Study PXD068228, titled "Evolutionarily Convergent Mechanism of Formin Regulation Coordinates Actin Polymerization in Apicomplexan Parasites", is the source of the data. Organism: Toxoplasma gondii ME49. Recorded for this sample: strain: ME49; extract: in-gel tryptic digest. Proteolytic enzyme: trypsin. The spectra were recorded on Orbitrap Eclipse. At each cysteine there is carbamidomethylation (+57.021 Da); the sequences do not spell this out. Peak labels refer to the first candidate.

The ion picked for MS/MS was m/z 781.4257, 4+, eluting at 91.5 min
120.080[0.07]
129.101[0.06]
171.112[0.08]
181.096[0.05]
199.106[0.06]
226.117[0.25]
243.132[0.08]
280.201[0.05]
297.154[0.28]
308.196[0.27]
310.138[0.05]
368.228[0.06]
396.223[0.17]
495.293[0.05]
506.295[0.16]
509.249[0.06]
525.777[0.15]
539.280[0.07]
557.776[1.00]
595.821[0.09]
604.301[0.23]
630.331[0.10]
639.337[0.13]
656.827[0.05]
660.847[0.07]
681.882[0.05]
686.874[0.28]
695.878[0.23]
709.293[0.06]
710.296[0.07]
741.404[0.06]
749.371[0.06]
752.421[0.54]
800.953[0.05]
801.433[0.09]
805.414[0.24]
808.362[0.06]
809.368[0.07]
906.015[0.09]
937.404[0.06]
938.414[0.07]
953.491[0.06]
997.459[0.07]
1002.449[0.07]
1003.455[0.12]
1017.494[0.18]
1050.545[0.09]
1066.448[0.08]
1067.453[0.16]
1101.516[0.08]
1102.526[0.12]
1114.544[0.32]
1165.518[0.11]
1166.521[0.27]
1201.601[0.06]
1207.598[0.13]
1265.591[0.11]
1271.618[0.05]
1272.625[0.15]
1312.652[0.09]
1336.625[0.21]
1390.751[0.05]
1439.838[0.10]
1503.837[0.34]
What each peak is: 557.78 is y10++ | 752.42 is b14++ | 1503.84 is b14+ | 1114.54 is y10+ | 686.87 is b13-H2O++ | 308.20 is int. LPP | 805.41 is y7+ | 695.88 is b13++ | 1017.49 is y9+ | 506.30 is int. PPLPT | 525.78 is y10-CH4SO++ | 639.34 is b12++ | 630.33 is b12-H2O++ | 1439.84 is b14-CH4SO+ | 1312.65 is y12+ | 595.82 is b11++ | 1050.55 is y10-CH4SO+ | 906.02 is b17++ | 171.11 is int. PT-CO | 539.28 is b10++ | 953.49 is y9-CH4SO+ | 199.11 is int. PT | 509.25 is y9++ | 129.10 is y1-H2O+ | 181.10 is int. PT-H2O | 656.83 is y12++ | 800.95 is b15++ | 1390.75 is b13+ | 310.14 is int. PPD
Sequences that fit: {"KPPM[+15.9949]TAGHLQLSLLPPLPTPPDPATLM[+15.9949]EK": "90%"}
Elemental formula: C141H232N34O41S2
Mass error: +5.8 ppm
Intensity explained: 57%
Protein: RNA recognition motif-containing protein (TGME49_205180, A0A125YJ39)
Protein positions: 202-230
Protein's organism: Toxoplasma gondii
Observed mass: 3121.674 Da
Order not fixed by the main ion series: K1-Q10, P16-L17, P18-T19, P21-D22, P23-K29